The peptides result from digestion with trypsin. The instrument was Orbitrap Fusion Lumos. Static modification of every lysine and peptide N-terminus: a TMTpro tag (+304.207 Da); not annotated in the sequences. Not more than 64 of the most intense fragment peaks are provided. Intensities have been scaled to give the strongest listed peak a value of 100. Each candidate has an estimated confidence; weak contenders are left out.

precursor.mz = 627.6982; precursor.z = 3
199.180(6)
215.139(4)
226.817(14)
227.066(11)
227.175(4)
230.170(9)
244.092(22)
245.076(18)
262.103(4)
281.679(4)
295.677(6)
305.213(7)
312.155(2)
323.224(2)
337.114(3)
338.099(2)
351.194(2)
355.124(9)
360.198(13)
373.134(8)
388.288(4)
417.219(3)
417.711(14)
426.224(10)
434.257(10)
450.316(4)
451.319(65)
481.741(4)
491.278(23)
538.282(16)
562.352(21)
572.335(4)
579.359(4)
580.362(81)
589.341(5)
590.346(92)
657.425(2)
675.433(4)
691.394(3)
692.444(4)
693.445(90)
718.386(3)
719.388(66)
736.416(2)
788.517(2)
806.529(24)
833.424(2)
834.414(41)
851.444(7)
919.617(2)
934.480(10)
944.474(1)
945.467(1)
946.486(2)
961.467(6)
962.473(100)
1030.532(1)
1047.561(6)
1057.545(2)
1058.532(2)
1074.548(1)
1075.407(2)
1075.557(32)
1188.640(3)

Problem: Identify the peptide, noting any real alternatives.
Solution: {"EGVEDQLILEK": "99%"}

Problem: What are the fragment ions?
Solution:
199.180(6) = internal LI-CO
215.139(4) = ?
226.817(14) = ?
227.066(11) = internal ED-H2O
227.175(4) = internal LI
230.170(9) = ?
244.092(22) = internal DQ
245.076(18) = internal ED
262.103(4) = ?
281.679(4) = y2-H2O++
295.677(6) = ?
305.213(7) = cleaved tag
312.155(2) = ?
323.224(2) = ?
337.114(3) = ?
338.099(2) = ?
351.194(2) = ?
355.124(9) = internal EDQ-H2O
360.198(13) = ?
373.134(8) = internal EDQ
388.288(4) = ?
417.219(3) = ?
417.711(14) = ?
426.224(10) = ?
434.257(10) = b1
450.316(4) = ?
451.319(65) = y1
481.741(4) = ?
491.278(23) = b2
538.282(16) = ?
562.352(21) = a3
572.335(4) = b3-H2O
579.359(4) = ?
580.362(81) = y2
589.341(5) = ?
590.346(92) = b3
657.425(2) = ?
675.433(4) = y3-H2O
691.394(3) = a4
692.444(4) = ?
693.445(90) = y3
718.386(3) = ?
719.388(66) = b4
736.416(2) = ?
788.517(2) = y4-H2O
806.529(24) = y4
833.424(2) = ?
834.414(41) = b5
851.444(7) = ?
919.617(2) = y5
934.480(10) = a6
944.474(1) = ?
945.467(1) = ?
946.486(2) = ?
961.467(6) = ?
962.473(100) = b6
1030.532(1) = ?
1047.561(6) = a7
1057.545(2) = b7-H2O
1058.532(2) = b7-NH3
1074.548(1) = ?
1075.407(2) = ?
1075.557(32) = b7
1188.640(3) = b8

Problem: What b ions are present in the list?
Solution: b1, b2, b3, b4, b5, b6, b7 and b8.

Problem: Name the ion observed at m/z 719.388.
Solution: The m/z 719.388 peak is b4, meaning the first 4 residues (EGVE), charge 1+.

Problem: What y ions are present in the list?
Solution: y1, y2, y3, y4 and y5.

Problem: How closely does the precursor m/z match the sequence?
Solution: The m/z should be 627.6990 in theory, so the error is -1.3 ppm.